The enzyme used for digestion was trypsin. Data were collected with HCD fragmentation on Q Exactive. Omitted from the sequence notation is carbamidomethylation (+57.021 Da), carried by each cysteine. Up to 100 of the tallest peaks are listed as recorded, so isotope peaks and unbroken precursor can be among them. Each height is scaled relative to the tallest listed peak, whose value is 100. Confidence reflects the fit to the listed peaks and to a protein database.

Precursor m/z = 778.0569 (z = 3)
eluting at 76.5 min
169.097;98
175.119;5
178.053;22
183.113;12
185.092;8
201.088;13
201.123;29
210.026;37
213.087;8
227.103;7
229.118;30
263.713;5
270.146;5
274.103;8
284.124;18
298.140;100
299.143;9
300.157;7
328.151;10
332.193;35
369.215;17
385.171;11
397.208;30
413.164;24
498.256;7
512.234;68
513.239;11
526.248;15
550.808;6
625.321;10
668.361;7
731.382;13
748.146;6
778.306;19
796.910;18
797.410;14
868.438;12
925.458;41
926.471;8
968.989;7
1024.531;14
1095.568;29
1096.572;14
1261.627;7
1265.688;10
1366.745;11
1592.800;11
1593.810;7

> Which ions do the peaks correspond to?
a2 201.12
b2 229.12
DPA internal 284.12
PAE internal 298.14
PAE internal 13C 299.14
AEV internal 300.16
PET internal 328.15
y3 332.19
a4 369.22
PETG internal 385.17
b4 397.21
DPAE internal 413.16
a5 498.26
PAEVD internal 512.23
PAEVD internal 13C 513.24
b5 526.25
b6 625.32
y7 731.38
y16 2+ 796.91
y16 2+ 13C 797.41
y8 868.44
y9 925.46
y10 1024.53
y11 1095.57
y11 13C 1096.57
y13 1265.69
y16 1592.80
y16 13C 1593.81

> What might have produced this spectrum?
1. IDPAEVDPETGIAVGHGRADGQK: 0.99